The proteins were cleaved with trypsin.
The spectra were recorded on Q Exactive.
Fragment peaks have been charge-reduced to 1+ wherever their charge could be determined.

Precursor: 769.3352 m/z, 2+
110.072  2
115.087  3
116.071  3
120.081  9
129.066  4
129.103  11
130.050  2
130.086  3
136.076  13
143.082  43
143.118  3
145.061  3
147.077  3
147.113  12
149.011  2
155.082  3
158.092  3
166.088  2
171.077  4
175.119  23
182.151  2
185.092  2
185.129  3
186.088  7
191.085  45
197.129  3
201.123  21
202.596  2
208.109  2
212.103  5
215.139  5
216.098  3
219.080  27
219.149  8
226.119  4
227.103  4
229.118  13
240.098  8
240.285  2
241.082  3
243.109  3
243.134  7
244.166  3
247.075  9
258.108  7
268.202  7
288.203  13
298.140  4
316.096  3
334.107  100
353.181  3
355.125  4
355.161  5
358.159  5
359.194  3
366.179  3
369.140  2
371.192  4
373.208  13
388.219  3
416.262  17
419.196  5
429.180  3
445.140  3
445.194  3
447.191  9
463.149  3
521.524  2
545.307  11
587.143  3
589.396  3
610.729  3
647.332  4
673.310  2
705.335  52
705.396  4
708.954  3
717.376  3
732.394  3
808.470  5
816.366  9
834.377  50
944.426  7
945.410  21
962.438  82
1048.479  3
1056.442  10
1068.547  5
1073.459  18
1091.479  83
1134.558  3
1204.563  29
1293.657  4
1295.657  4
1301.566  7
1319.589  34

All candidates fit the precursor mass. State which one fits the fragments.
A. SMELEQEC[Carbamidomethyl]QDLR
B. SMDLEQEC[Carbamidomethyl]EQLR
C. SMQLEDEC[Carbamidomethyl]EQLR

B (SMDLEQEC[Carbamidomethyl]EQLR). Series b and y, matched ions: 4 for A, 13 for B and 8 for C.

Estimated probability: 0.99
Fragment matches:
b3 334.107
y8 1091.479
y7 962.438
y5 705.335
y6 834.377
a2 191.085
y10 1319.589
y9 1204.563
b2 219.080
y1 175.119
y7-NH3 945.410
int(DL-CO) 201.123
y8-H2O 1073.459
y3 416.262
y2 288.203
int(DL) 229.118
y4 545.307
b4 447.191
y6-H2O 816.366
int(MD) 247.075
int(EQ-H2O) 240.098
int(LE) 243.134
y7-H2O 944.426
int(EQ) 258.108
a4 419.196
int(DLE) 358.159
int(LE-CO) 215.139
int(LEQ) 371.192
int(LEQ-H2O) 353.181
y1-NH3 158.092
b3-H2O 316.096
b4-H2O 429.180